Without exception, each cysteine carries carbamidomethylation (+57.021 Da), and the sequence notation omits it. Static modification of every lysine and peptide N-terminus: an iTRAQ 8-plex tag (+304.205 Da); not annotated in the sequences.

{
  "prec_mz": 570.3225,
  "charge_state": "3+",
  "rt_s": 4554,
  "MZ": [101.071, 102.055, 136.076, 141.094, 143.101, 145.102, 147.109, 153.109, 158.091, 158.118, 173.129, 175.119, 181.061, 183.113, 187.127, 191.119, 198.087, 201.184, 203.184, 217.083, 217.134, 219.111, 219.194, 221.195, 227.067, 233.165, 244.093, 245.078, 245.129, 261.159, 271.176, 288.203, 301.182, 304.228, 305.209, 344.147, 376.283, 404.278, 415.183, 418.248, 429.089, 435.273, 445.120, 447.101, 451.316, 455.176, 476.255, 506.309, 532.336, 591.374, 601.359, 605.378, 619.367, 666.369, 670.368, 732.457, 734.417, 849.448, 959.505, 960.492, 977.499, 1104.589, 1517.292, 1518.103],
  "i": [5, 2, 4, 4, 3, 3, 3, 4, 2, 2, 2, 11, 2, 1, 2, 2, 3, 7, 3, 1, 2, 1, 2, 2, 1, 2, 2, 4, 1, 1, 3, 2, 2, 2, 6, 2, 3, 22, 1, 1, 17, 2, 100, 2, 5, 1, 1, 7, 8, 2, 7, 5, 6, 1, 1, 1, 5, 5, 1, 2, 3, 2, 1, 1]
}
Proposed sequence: VQSLQDEVAFLR (very high)
PTMs: only the fixed ones
Monoisotopic mass: 1707.9462 Da
Cleavages seen: 11 of 11
Protein match: Neurofilament medium polypeptide (Nefm, P12839)
Position in protein: 223-234
Neutral mass: 1707.946 Da
Fragment ions: 101.071 = imm(Q) | 102.055 = imm(E) | 158.091 = y1-NH3 | 175.119 = y1 | 271.176 = y2-NH3 | 288.203 = y2 | 305.209 = intact tag | 344.147 = DEV internal | 376.283 = a1 | 404.278 = b1 | 415.183 = DEVA internal | 418.248 = y3-NH3 | 435.273 = y3 | 506.309 = y4 | 532.336 = b2 | 591.374 = a3 | 601.359 = b3-H2O | 605.378 = y5 | 619.367 = b3 | 732.457 = b4 | 734.417 = y6 | 849.448 = y7 | 959.505 = y8-H2O | 960.492 = y8-NH3 | 977.499 = y8 | 1104.589 = b7

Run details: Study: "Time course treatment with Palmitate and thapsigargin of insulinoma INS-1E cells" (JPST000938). The sample originates from Rattus rattus. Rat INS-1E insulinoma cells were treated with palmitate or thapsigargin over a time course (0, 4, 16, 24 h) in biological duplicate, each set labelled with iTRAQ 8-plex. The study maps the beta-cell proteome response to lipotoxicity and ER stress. Conditions of this sample: material: INS-1E insulinoma cells; strain: INS-1E. Proteolytic enzyme: trypsin. Precursors were fragmented using HCD; instrument: LTQ Orbitrap Velos.